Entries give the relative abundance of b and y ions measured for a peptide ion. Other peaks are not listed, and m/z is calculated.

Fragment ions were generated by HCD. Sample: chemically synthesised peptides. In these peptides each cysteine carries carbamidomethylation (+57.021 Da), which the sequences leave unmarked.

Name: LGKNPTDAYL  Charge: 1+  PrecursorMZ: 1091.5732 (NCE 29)
Mz 295.165 Int 3 (y2)
Mz 299.208 Int 11 (b3)
Mz 413.251 Int 53 (b4)
Mz 481.229 Int 2 (y4)
Mz 510.303 Int 5 (b5)
Mz 611.351 Int 12 (b6)
Mz 679.330 Int 100 (y6)
Mz 726.378 Int 42 (b7)
Mz 793.373 Int 17 (y7)
Mz 797.415 Int 61 (b8)
Mz 921.468 Int 12 (y8)
Mz 960.479 Int 69 (b9)
Mz 978.489 Int 12 (y9)

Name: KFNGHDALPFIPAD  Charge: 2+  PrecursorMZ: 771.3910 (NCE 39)
Mz 134.045 Int 5 (y1)
Mz 205.082 Int 16 (y2)
Mz 276.171 Int 1 (b2)
Mz 302.135 Int 100 (y3)
Mz 385.683 Int 8 (b7^2)
Mz 390.214 Int 2 (b3)
Mz 415.219 Int 3 (y4)
Mz 442.225 Int 6 (b8^2)
Mz 447.235 Int 2 (b4)
Mz 490.751 Int 6 (b9^2)
Mz 564.285 Int 2 (b10^2)
Mz 584.294 Int 7 (b5)
Mz 699.321 Int 9 (b6)
Mz 770.358 Int 12 (b7)
Mz 883.442 Int 24 (b8)
Mz 980.495 Int 2 (b9)
Mz 1127.563 Int 8 (b10)
Mz 1240.647 Int 2 (b11)

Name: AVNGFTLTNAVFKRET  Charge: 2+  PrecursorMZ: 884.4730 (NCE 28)
Mz 120.066 Int 4 (y1)
Mz 171.113 Int 19 (b2)
Mz 285.156 Int 11 (b3)
Mz 342.177 Int 25 (b4)
Mz 405.209 Int 23 (y3)
Mz 489.246 Int 10 (b5)
Mz 533.304 Int 17 (y4)
Mz 589.830 Int 7 (y10^2)
Mz 590.293 Int 7 (b6)
Mz 640.354 Int 20 (y11^2)
Mz 680.373 Int 39 (y5)
Mz 703.377 Int 7 (b7)
Mz 713.888 Int 8 (y12^2)
Mz 742.399 Int 34 (y13^2)
Mz 760.423 Int 16 (b14^2)
Mz 779.441 Int 21 (y6)
Mz 799.420 Int 100 (y14^2)
Mz 804.425 Int 6 (b8)
Mz 824.944 Int 30 (b15^2)
Mz 848.954 Int 9 (y15^2)
Mz 850.478 Int 23 (y7)
Mz 964.521 Int 44 (y8)
Mz 989.505 Int 8 (b10)
Mz 1065.569 Int 63 (y9)
Mz 1178.653 Int 45 (y10)
Mz 1279.700 Int 84 (y11)
Mz 1426.769 Int 11 (y12)
Mz 1483.790 Int 14 (y13)
Mz 1597.833 Int 9 (y14)

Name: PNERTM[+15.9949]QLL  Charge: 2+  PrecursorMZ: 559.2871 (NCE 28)
Mz 132.102 Int 5 (y1)
Mz 212.103 Int 8 (b2)
Mz 245.186 Int 10 (y2)
Mz 341.146 Int 2 (b3)
Mz 373.169 Int 6 (b6^2)
Mz 373.245 Int 1 (y3)
Mz 437.198 Int 100 (b7^2)
Mz 493.740 Int 42 (b8^2)
Mz 497.247 Int 4 (b4)
Mz 598.294 Int 3 (b5)
Mz 745.330 Int 12 (b6)
Mz 777.429 Int 2 (y6)
Mz 873.388 Int 27 (b7)
Mz 906.471 Int 7 (y7)
Mz 986.472 Int 6 (b8)
Mz 1020.514 Int 13 (y8)

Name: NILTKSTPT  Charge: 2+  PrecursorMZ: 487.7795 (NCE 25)
Mz 120.066 Int 11 (y1)
Mz 217.118 Int 17 (y2)
Mz 228.134 Int 38 (b2)
Mz 318.166 Int 1 (y3)
Mz 341.218 Int 7 (b3)
Mz 442.266 Int 1 (b4)
Mz 533.293 Int 5 (y5)
Mz 634.341 Int 30 (y6)
Mz 747.425 Int 100 (y7)
Mz 758.441 Int 6 (b7)

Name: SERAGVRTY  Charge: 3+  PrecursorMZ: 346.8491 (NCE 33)
Mz 182.081 Int 34 (y1)
Mz 187.095 Int 6 (b3^2)
Mz 217.082 Int 5 (b2)
Mz 283.129 Int 14 (y2)
Mz 373.183 Int 21 (b3)
Mz 378.709 Int 9 (b7^2)
Mz 411.733 Int 57 (y7^2)
Mz 439.230 Int 44 (y3)
Mz 444.220 Int 3 (b4)
Mz 476.254 Int 100 (y8^2)
Mz 501.242 Int 21 (b5)
Mz 538.298 Int 21 (y4)
Mz 595.320 Int 42 (y5)
Mz 600.310 Int 5 (b6)
Mz 666.357 Int 44 (y6)

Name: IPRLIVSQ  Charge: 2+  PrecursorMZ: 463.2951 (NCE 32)
Mz 147.076 Int 86 (y1)
Mz 211.144 Int 8 (b2)
Mz 234.108 Int 100 (y2)
Mz 240.668 Int 4 (b4^2)
Mz 297.210 Int 2 (b5^2)
Mz 333.177 Int 4 (y3)
Mz 367.245 Int 16 (b3)
Mz 406.753 Int 3 (y7^2)
Mz 480.329 Int 29 (b4)
Mz 593.413 Int 89 (b5)
Mz 692.482 Int 97 (b6)
Mz 715.446 Int 10 (y6)
Mz 779.514 Int 42 (b7)
Mz 812.499 Int 70 (y7)

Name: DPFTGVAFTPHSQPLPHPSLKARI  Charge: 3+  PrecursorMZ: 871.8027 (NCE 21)
Mz 360.155 Int 22 (b3)
Mz 461.203 Int 33 (b4)
Mz 617.293 Int 44 (b6)
Mz 688.330 Int 22 (b7)
Mz 835.398 Int 22 (b8)
Mz 839.481 Int 67 (y15^2)
Mz 890.005 Int 44 (y16^2)
Mz 936.446 Int 11 (b9)
Mz 963.539 Int 67 (y17^2)
Mz 999.058 Int 100 (y18^2)
Mz 1048.592 Int 33 (y19^2)
Mz 1077.103 Int 67 (y20^2)
Mz 1127.626 Int 44 (y21^2)
Mz 1201.161 Int 22 (y22^2)

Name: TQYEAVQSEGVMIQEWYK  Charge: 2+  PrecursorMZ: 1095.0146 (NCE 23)
Mz 230.114 Int 36 (b2)
Mz 310.176 Int 36 (y2)
Mz 393.177 Int 29 (b3)
Mz 496.255 Int 36 (y3)
Mz 522.219 Int 21 (b4)
Mz 593.257 Int 43 (b5)
Mz 625.298 Int 29 (y4)
Mz 692.325 Int 100 (b6)
Mz 753.357 Int 71 (y5)
Mz 820.384 Int 43 (b7)
Mz 866.441 Int 43 (y6)
Mz 907.416 Int 36 (b8)
Mz 980.461 Int 50 (y16^2)
Mz 997.481 Int 79 (y7)
Mz 1036.458 Int 29 (b9)
Mz 1093.480 Int 7 (b10)
Mz 1096.550 Int 14 (y8)
Mz 1153.571 Int 79 (y9)
Mz 1192.548 Int 36 (b11)
Mz 1282.614 Int 57 (y10)
Mz 1323.589 Int 7 (b12)
Mz 1369.646 Int 79 (y11)
Mz 1436.673 Int 14 (b13)
Mz 1497.704 Int 57 (y12)
Mz 1596.773 Int 21 (y13)